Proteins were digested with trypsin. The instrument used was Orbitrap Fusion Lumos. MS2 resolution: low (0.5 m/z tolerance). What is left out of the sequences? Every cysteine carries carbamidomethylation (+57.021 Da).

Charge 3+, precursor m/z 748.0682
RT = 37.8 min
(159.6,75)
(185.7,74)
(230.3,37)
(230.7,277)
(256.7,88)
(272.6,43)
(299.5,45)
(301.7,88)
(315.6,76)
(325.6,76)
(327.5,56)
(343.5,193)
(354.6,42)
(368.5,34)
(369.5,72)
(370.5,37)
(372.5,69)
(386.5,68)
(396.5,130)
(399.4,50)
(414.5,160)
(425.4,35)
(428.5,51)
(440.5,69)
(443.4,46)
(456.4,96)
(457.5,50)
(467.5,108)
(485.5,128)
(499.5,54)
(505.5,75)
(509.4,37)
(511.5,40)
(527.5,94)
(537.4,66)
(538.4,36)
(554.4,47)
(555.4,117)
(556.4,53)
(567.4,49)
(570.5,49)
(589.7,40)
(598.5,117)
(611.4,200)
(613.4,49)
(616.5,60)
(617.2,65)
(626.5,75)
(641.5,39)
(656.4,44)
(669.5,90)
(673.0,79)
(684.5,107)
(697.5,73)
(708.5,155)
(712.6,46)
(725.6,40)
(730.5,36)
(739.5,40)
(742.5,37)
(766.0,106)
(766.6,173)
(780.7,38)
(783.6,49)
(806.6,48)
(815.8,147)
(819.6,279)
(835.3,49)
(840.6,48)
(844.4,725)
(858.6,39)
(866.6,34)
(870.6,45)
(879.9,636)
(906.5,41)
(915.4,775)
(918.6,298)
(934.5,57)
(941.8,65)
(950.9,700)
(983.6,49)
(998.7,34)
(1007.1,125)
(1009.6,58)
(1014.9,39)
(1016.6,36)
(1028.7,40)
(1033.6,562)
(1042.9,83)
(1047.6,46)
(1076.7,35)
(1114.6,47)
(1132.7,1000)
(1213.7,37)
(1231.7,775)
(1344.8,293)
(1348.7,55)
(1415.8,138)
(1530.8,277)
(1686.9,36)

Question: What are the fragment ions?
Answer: y4+ (554.4); y5+ +G (611.4); y7+ +AH (819.6); y8+ +V (918.6); y9+ +D (1033.6); y10+ +V (1132.7); y11+ +V (1231.7); y11++ (616.5); y12+ +L (1344.8); y12++ (673.0); y13+ +A (1415.8); y13++ (708.5); y14+ +D (1530.8); y14++ (766.0); y15++ +V (815.8); y16+ +G (1686.9); y16++ (844.4); y17++ +A (879.9); y18++ +A (915.4); y19++ +A (950.9); y20++ +L (1007.1); y21++ +A (1042.9); b3+ +SAA (230.3); b4+ +L (343.5); b6+ +AA (485.5); b8+ +AG (613.4); y3-H2O+ (399.4); y4-NH3+ (537.4); y6-H2O+ (730.5); y9-NH3+ (1016.6); y10-H2O+ (1114.6); y11-H2O+ (1213.7); a9+ (684.5); b10++ or b5+ (414.5)

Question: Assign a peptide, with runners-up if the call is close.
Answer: SAALAAAGVDALVVDVAHGHLER, probability 99%